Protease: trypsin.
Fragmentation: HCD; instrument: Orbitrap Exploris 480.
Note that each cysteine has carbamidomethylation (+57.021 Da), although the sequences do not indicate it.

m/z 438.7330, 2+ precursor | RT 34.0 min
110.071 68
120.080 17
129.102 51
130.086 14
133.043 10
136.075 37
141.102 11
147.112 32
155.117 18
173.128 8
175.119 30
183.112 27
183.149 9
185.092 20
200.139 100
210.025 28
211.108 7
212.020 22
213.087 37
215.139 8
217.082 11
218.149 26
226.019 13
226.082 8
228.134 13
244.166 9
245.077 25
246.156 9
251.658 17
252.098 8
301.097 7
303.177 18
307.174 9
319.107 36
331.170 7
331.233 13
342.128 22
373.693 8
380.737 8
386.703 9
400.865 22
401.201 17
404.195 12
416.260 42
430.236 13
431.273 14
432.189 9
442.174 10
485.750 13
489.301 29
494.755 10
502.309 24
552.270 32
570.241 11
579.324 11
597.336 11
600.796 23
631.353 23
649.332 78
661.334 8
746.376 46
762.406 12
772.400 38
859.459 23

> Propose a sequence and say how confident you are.
NLCSAIAK (high, 99%)

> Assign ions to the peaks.
147.112 is y1, 218.149 is y2, 331.233 is y3, 489.301 is y5, 649.332 is y6, 228.134 is b2, 129.102 is y1-H2O, 130.086 is y1-NH3, 211.108 is b2-NH3, 200.139 is a2, 301.097 is internal CSA-H2O, 319.107 is internal CSA, 432.189 is internal LCSA, 133.043 is Imm-C(cam)
Likely also present: IPDELDEAKQR (3+), giving 175.119 is y1, 303.177 is y2, 431.273 is y3, 502.309 is y4, 631.353 is y5, 746.376 is y6, 859.459 is y7